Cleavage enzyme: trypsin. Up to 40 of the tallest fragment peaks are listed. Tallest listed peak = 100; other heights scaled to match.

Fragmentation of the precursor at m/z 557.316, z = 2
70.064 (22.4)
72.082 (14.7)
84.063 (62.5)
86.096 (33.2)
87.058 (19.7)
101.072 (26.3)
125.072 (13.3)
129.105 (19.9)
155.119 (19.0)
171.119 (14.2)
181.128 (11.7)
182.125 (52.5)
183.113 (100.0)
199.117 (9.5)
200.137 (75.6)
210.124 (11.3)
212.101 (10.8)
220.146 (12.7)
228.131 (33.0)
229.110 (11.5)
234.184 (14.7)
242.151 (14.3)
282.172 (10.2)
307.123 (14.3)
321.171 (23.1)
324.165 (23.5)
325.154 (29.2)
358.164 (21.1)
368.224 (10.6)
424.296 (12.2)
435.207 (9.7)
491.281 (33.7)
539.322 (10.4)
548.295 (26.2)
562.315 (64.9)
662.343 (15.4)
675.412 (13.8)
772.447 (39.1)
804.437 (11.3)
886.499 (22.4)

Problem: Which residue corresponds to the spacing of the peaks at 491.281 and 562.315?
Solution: Difference 71.034, in line with alanine (A) (residue mass 71.037).

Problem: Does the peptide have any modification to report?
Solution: Modifications to report: none.

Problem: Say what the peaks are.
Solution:
ion	m/z
imm P	70.064
imm V	72.082
imm L/I	86.096
a1	101.072
y1-H2O	129.105
a2	200.137
b2-H2O	210.124
int NP	212.101
b2	228.131
int IAG	242.151
y3	321.171
b3-H2O	324.165
b3-NH3	325.154
y5	491.281
int PIAGIS	539.322
prec-H2O^2+	548.295
y6	562.315
b7-H2O	662.343
y7	675.412
y8	772.447
y9	886.499

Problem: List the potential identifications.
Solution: QVNPIAGISSK
Assignment confidence: 0.99
Competing matches: none close

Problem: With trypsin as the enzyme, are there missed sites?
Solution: None.

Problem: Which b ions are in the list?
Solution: b2.

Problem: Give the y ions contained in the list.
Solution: y3, y5, y6, y7, y8 and y9.

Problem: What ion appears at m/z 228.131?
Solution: For m/z 228.131, the assignment is b2: the first 2 residues (QV), charge 1+.